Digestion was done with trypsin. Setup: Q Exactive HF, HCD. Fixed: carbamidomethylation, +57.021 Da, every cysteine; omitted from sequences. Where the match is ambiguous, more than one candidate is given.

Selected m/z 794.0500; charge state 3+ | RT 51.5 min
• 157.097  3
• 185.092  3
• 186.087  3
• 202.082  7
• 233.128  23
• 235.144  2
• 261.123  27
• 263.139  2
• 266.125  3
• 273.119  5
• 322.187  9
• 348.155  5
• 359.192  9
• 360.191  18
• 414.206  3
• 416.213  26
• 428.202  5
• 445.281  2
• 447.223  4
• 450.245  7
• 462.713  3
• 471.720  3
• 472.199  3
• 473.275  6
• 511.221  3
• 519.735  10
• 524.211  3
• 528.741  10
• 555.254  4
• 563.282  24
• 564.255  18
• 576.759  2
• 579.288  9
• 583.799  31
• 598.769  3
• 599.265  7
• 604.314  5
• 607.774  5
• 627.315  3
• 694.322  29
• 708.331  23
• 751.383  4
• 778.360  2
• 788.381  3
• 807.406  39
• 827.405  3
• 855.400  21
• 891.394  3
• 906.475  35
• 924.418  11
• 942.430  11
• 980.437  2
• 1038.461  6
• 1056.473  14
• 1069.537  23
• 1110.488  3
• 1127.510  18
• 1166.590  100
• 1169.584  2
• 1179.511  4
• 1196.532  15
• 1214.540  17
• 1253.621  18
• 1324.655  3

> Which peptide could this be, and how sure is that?
ALHQEEFSNASPYVIMFGPDK
Reliability: 0.99

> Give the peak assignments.
157.10 internal SP-CO | 185.09 internal SP | 186.09 internal NA | 202.08 internal SN | 233.13 internal PY-CO | 235.14 internal YV-CO | 261.12 internal PY | 263.14 internal YV | 266.13 internal HQ | 273.12 internal SNA | 322.19 b3 | 348.16 internal SPY | 359.19 y3 | 360.19 internal PYV | 416.21 y4 | 428.20 b7++ | 447.22 internal SPYV | 450.25 b4 | 462.71 b8-H2O++ | 471.72 b8++ | 473.28 internal PYVI | 519.74 b9-H2O++ | 524.21 internal HQEE | 528.74 b9++ | 555.25 b10-H2O++ | 563.28 y5 | 564.26 b10++ | 579.29 b5 | 583.80 y10++ | 598.77 b11-H2O++ | 599.27 b11-NH3++ | 604.31 internal PYVIM | 607.77 b11++ | 627.32 y11++ | 694.32 y6 | 708.33 b6 | 751.38 internal PYVIMF | 778.36 b14-H2O++ | 807.41 y7 | 827.41 a7 | 855.40 b7 | 906.48 y8 | 924.42 b8-H2O | 942.43 b8 | 1038.46 b9-H2O | 1056.47 b9 | 1069.54 y9 | 1110.49 b10-NH3 | 1127.51 b10 | 1166.59 y10 | 1196.53 b11-H2O | 1214.54 b11 | 1253.62 y11 | 1324.66 y12

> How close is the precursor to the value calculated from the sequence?
Calculation gives m/z 794.0475, hence an error of +3.2 ppm.

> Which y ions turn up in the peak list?
y3, y4, y5, y6, y7, y8, y9, y10, y11 and y12.

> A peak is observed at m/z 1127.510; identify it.
m/z 1127.510 is b10: the first 10 residues (ALHQEEFSNA), charge 1+.

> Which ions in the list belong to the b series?
b3, b4, b5, b6, b7, b8, b9, b10 and b11.